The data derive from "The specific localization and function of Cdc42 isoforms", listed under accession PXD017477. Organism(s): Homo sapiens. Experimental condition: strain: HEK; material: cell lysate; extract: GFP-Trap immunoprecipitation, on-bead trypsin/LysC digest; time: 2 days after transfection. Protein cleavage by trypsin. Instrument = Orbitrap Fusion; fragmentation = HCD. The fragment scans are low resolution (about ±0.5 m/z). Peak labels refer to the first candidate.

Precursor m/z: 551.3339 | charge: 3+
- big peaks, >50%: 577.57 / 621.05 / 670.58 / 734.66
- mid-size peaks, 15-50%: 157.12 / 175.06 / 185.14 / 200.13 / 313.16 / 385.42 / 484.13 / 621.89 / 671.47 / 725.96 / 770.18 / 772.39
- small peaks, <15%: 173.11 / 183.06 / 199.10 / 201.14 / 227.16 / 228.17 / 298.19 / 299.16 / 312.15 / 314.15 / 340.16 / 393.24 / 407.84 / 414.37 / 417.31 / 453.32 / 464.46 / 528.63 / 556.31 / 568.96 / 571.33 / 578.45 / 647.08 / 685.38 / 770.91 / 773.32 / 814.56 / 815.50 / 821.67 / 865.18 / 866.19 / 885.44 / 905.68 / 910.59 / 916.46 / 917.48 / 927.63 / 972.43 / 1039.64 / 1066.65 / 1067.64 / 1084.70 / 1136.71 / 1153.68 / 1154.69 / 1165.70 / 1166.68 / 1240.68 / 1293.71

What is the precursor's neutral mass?
Evaluating 3 × (m/z − 1.00728) gives 1650.980 Da.

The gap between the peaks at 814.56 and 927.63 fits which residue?
The match is leucine or isoleucine (L/I): gap 113.07, residue mass 113.08.

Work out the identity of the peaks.
175.06 -> y1; 185.14 -> b2; 313.16 -> b3; 385.42 -> y10+++; 407.84 -> y7++; 414.37 -> y11+++; 464.46 -> y8++; 484.13 -> y13-H2O+++; 571.33 -> y5-NH3; 577.57 -> y10++; 621.05 -> y11++; 670.58 -> y12++; 734.66 -> y13++; 770.18 -> y14++; 814.56 -> y7; 815.50 -> y7 isotope; 927.63 -> y8; 1136.71 -> y10-NH3; 1153.68 -> y10; 1154.69 -> y10 isotope; 1240.68 -> y11

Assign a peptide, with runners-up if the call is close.
LAQVSPELLLASVRR (prob. 0.99)